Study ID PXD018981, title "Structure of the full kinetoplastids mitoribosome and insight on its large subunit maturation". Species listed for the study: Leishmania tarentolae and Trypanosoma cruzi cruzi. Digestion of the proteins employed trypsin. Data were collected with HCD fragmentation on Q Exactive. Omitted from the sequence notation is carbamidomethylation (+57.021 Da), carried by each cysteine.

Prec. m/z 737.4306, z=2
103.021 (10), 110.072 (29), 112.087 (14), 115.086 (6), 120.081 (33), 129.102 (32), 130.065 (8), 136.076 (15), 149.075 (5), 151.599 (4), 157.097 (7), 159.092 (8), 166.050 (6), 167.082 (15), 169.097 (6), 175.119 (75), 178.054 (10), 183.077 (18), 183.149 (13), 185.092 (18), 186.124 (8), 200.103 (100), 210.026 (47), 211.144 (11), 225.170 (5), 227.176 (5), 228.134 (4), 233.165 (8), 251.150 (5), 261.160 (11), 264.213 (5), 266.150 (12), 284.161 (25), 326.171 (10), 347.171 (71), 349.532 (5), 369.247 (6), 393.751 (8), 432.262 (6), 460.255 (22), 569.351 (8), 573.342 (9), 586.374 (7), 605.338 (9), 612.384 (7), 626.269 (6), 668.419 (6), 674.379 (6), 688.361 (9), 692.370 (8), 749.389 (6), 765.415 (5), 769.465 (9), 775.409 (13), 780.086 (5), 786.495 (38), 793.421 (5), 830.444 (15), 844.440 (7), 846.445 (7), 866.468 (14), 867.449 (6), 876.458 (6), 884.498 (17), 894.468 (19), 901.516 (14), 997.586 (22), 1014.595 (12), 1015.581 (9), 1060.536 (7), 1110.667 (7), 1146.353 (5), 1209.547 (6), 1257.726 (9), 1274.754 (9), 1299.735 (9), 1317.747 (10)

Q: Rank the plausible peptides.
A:
- AQFLLDTVAALRR, secure, 99%

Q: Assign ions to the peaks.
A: 112.087 -> imm R-17, 120.081 -> imm F, 175.119 -> y1, 183.077 -> b2-17, 200.103 -> b2, 227.176 -> int LL, 233.165 -> int FL-28, 261.160 -> int FL, 347.171 -> b3, 393.751 -> y7^2+, 432.262 -> a4, 460.255 -> b4, 569.351 -> y5-17, 573.342 -> b5, 586.374 -> y5, 668.419 -> y6-17, 688.361 -> b6, 769.465 -> y7-17, 786.495 -> y7, 884.498 -> y8-17, 901.516 -> y8, 997.586 -> y9-17, 1014.595 -> y9, 1110.667 -> y10-17, 1257.726 -> y11-17, 1274.754 -> y11, 1299.735 -> b12

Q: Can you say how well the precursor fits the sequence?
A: Referenced to the computed m/z of 737.4304, the error is +0.2 ppm.